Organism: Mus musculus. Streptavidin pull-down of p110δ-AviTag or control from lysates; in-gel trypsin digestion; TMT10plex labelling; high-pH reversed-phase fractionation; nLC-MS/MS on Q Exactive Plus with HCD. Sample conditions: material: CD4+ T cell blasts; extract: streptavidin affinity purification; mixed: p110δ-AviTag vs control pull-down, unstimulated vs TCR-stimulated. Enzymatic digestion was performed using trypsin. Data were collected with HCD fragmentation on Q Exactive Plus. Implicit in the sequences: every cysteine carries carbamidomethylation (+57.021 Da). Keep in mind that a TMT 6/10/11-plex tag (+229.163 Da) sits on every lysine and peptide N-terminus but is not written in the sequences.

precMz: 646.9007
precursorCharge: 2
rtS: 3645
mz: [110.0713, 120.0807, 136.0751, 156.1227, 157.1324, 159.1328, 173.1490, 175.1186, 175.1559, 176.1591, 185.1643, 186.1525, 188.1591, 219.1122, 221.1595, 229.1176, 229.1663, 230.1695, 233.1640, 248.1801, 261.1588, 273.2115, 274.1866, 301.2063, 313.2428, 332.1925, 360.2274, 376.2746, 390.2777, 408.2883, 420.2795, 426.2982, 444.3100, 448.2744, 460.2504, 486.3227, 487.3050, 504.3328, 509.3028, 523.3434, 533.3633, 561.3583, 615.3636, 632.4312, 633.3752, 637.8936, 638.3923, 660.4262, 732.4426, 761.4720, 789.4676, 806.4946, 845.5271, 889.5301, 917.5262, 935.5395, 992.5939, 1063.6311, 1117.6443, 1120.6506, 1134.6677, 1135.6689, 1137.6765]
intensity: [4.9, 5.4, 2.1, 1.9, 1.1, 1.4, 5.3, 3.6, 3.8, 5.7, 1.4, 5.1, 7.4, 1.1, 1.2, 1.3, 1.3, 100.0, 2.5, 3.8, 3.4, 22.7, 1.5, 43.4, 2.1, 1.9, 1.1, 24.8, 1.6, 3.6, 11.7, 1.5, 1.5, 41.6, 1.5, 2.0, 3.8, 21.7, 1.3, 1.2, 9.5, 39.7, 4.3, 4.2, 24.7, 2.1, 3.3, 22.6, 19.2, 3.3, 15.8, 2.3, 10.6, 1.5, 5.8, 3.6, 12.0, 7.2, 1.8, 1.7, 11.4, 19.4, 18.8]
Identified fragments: intact tag at 230.1695, b1 at 301.2063, b2 at 448.2744, b3 at 561.3583, y1 at 376.2746, y3 at 633.3752, a1 at 273.2115, b4 at 660.4262, y2 at 504.3328, y4 at 732.4426, b5 at 789.4676, y6 at 992.5939, a2 at 420.2795, y5 at 845.5271, a3 at 533.3633, b6 at 917.5262, imm(F) at 120.0807, y3-H2O at 615.3636, a4 at 632.4312, y2-NH3 at 487.3050, int. FL at 261.1588, a5 at 761.4720, p-NH3++ at 638.3923, int. FL-CO at 233.1640, p-H2O++ at 637.8936, y2-H2O at 486.3227, a6 at 889.5301, int. VE at 229.1176, int. FLV at 360.2274
Leading candidate: AFLVEQK, high, 99%
PTMs: only the fixed ones; Chemical formula: C55[13C]8H103N11[15N]2O15; Matched intensity: 77%; Cleavages seen: 6 of 6; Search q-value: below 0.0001; Stretches of unproven order: none